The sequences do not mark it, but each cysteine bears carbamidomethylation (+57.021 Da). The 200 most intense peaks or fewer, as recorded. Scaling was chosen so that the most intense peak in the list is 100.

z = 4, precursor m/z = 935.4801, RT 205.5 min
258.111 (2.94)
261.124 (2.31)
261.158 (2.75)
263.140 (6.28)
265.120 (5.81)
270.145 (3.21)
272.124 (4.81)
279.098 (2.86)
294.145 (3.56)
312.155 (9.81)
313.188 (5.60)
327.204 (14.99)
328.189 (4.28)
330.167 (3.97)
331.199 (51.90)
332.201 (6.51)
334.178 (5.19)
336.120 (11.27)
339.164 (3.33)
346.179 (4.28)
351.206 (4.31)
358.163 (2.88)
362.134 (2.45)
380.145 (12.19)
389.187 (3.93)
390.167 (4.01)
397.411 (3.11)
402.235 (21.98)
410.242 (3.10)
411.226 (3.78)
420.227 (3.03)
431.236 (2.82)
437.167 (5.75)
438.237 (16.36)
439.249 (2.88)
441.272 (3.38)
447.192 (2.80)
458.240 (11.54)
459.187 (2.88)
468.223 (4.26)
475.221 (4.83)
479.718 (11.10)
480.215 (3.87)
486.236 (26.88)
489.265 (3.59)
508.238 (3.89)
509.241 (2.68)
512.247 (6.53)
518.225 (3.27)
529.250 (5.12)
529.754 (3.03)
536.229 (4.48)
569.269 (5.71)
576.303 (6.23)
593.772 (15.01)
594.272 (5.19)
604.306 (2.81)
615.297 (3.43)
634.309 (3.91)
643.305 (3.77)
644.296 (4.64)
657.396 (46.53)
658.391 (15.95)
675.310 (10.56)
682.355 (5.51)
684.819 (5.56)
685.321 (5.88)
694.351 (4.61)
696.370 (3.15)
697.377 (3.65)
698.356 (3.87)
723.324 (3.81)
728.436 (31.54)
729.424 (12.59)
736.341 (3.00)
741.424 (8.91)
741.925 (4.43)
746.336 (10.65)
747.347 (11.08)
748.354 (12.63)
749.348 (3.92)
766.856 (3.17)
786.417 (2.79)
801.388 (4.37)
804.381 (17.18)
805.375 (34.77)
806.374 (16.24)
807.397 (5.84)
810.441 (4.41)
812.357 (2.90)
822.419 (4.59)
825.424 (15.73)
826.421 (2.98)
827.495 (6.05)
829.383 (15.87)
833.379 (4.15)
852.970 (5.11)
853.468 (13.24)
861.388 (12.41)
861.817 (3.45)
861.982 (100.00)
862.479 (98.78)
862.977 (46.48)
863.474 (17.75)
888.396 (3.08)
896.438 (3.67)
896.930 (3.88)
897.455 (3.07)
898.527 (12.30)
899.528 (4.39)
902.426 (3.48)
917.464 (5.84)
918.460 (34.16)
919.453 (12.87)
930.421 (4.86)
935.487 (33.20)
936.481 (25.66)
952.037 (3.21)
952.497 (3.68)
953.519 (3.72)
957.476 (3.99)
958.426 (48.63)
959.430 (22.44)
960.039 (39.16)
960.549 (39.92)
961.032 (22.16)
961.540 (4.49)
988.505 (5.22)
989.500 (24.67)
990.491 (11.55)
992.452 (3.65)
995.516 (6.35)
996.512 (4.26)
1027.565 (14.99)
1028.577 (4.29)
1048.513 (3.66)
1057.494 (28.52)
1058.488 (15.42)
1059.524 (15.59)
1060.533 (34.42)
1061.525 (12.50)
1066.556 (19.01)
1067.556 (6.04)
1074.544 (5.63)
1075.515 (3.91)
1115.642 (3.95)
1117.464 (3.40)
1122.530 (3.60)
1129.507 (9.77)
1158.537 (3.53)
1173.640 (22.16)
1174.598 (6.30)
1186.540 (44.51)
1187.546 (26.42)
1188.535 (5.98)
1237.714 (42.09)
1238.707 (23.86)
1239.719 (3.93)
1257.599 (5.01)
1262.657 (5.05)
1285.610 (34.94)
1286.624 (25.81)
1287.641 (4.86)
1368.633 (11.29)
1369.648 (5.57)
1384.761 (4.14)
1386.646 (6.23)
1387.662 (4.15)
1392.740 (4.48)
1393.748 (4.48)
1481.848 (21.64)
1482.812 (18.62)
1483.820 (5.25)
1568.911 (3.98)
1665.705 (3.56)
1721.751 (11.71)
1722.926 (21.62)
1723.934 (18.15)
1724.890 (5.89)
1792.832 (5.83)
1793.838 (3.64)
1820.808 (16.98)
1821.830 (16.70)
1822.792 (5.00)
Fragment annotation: 861.982 [y17++] | 862.479 [y17++ 13C] | 331.199 [y3] | 958.426 [b8] | 657.396 [y6] | 862.977 [y17++ 13C2] | 1186.540 [b10] | 1237.714 [y12] | 960.549 [y19++ 13C] | 960.039 [y19++] | 1285.610 [b11] | 728.436 [y7] | 1057.494 [b9] | 486.236 [internal-PGSPF] | 1187.546 [b10 13C] | 1286.624 [b11 13C] | 1238.707 [y12 13C] | 959.430 [b8 13C] | 1481.848 [y14] | 1722.926 [y17] | 1723.934 [y17 13C] | 863.474 [y17++ 13C3] | 1820.808 [b16] | 438.237 [internal-PVPGS] | 829.383 [b7] | 593.772 [b10++] | 327.204 [internal-PTK] | 1027.565 [y10] | 853.468 [y17-NH3++] | 861.388 [b15++] | 898.527 [y9] | 380.145 [internal-TYD] | 1721.751 [b15] | 1368.633 [b12-H2O] | 336.120 [internal-YDG] | 479.718 [b8++] | 312.155 [internal-EVT-H2O] | 741.424 [y14++] | 512.247 [b4] | 332.201 [y3 13C] | 1386.646 [b12] | 827.495 [y8] | 685.321 [b12-NH3++] | 1792.832 [a16] | 265.120 [internal-TY] | 437.167 [internal-TYDG] | 569.269 [b5] | 313.188 [y3-H2O] | 684.819 [b12-H2O++] | 594.272 [b10++ 13C] | 529.250 [b9++] | 852.970 [y17-H2O++] | 272.124 [internal-DGV] | 741.925 [y14++ 13C] | 899.528 [y9 13C] | 801.388 [a7] | 1028.577 [y10 13C] | 328.189 [internal-VEV] | 1384.761 [y13] | 390.167 [internal-PYE] | 330.167 [internal-EVT] | 1239.719 [y12 13C2] | 634.309 [b11-H2O++] | 411.226 [internal-PLEA] | 643.305 [b11++] | 1048.513 [b19-H2O++] | 1793.838 [a16 13C] | 1158.537 [a10] | 339.164 [internal-PGSP] | 270.145 [internal-APT] | 766.856 [b13-NH3++] | 529.754 [b9++ 13C] | 812.357 [b7-NH3] | 358.163 [internal-EVE] | 279.098 [internal-YD] | 362.134 [internal-TYD-H2O] | 261.124 [internal-PY]
Call: PREEGPYEVEVTYDGVPVPGSPFPLEAVAPTKPSK - confident
Mods: none | Formula: C171H260N40O54 | Monoisotopic mass: 3737.8829 Da | Precursor error: +2.3 ppm | Explained intensity: 59% | From protein: Filamin-A (FLNA, P21333) | Neutral mass: 3737.891 Da | Residues the ladder does not order: P1-E4, P6-Y7, Y13-G15, P17-V18, P19-S21, P24-L25, P30-K32, P33-K35

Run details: Sample species: Homo sapiens. Fragmentation | HCD.